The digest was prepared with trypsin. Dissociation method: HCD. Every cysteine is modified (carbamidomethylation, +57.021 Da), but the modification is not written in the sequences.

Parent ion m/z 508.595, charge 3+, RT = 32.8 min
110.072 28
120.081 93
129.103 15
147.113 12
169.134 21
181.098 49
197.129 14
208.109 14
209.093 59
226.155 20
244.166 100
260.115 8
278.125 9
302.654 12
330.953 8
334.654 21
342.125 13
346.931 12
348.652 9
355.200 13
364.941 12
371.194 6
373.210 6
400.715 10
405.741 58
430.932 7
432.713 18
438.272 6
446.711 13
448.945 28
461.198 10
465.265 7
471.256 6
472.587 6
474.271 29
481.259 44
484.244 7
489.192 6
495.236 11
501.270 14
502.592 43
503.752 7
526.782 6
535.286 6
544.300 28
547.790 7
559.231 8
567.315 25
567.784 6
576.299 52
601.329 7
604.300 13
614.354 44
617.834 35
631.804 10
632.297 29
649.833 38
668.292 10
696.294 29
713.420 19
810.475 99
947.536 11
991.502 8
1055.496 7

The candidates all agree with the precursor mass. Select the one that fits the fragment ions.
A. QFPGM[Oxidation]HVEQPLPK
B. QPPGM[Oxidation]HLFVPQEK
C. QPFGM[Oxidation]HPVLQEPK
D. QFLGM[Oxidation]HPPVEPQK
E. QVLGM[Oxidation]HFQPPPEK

Result: C, QPFGM[Oxidation]HPVLQEPK. How many b and y ions match? 8 for A, 3 for B, 13 for C, 2 for D and 3 for E.

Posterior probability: 0.99
Marked peaks: 147.113 = y1; 244.166 = y2; 373.210 = y3; 501.270 = y4; 614.354 = y5; 713.420 = y6; 810.475 = y7; 405.741 = y7^2; 947.536 = y8; 474.271 = y8^2; 547.790 = y9^2; 576.299 = y10^2; 649.833 = y11^2; 129.103 = y1-H2O; 226.155 = y2-H2O; 355.200 = y3-H2O; 484.244 = y4-NH3; 465.265 = y8-H2O^2; 544.300 = y10-CH4SO^2; 617.834 = y11-CH4SO^2; 208.109 = b2-H2O; 209.093 = b2-NH3; 559.231 = b5-H2O; 696.294 = b6-H2O; 348.652 = b6-H2O^2; 446.711 = b8-H2O^2; 631.804 = b11-H2O^2; 632.297 = b11-NH3^2; 502.592 = p-H2O^3; 169.134 = PV-CO internal; 197.129 = PV internal; 342.125 = GM[Oxidation]H internal; 371.194 = LQE internal; 438.272 = PVLQ internal; 489.192 = FGM[Oxidation]H internal; 567.315 = PVLQE internal; 110.072 = imm. H; 120.081 = imm. F